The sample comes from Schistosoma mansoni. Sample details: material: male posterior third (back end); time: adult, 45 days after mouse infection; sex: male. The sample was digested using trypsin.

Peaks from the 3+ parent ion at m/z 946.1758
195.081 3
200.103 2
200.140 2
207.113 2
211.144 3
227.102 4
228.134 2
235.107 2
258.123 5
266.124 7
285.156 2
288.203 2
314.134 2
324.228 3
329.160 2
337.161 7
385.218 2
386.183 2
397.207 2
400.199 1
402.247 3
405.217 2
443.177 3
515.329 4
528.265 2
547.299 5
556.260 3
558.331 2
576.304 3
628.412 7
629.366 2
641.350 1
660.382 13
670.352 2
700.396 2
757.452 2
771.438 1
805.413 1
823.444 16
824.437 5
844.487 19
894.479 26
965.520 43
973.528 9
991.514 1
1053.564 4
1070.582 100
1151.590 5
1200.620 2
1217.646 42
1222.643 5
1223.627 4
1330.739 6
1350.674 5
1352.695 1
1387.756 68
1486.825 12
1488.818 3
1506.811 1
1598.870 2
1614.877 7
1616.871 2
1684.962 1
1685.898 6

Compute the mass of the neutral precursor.
With 1.00728 as the proton mass, (m/z − 1.00728) × 3 = 2835.506 Da.

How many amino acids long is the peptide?
26 residues.

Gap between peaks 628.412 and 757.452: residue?
The difference is 129.040, which corresponds to glutamate (E), residue mass 129.043.

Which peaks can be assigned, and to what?
m/z 288.203: y2
m/z 402.247: y3
m/z 515.329: y4
m/z 628.412: y5
m/z 757.452: y6
m/z 844.487: y7
m/z 973.528: y8
m/z 1070.582: y9
m/z 1217.646: y10
m/z 1330.739: y11
m/z 1387.756: y12
m/z 1486.825: y13
m/z 1614.877: y14
m/z 1685.898: y15
m/z 266.124: b3
m/z 337.161: b4
m/z 547.299: b6
m/z 660.382: b7
m/z 823.444: b8
m/z 894.479: b9
m/z 965.520: b10
m/z 1151.590: b11
m/z 576.304: b11(2+)
m/z 1222.643: b12
m/z 385.218: y3-17
m/z 1053.564: y9-17
m/z 1200.620: y10-17
m/z 200.103: internal AQ
m/z 200.140: internal QV-28
m/z 207.113: internal YA-28
m/z 211.144: internal PI
m/z 227.102: internal PE
m/z 228.134: internal QV
m/z 235.107: internal YA
m/z 258.123: internal AW
m/z 285.156: internal QVG
m/z 314.134: internal PES
m/z 324.228: internal PIL
m/z 329.160: internal AAW
m/z 386.183: internal WAQ
m/z 400.199: internal AAWA
m/z 443.177: internal PESE
m/z 556.260: internal PESEL
m/z 558.331: internal PILYA
m/z 629.366: internal PILYAA

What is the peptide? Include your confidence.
{"GHAAPILYAAWAQVGLFPESELLNLR": "99%"}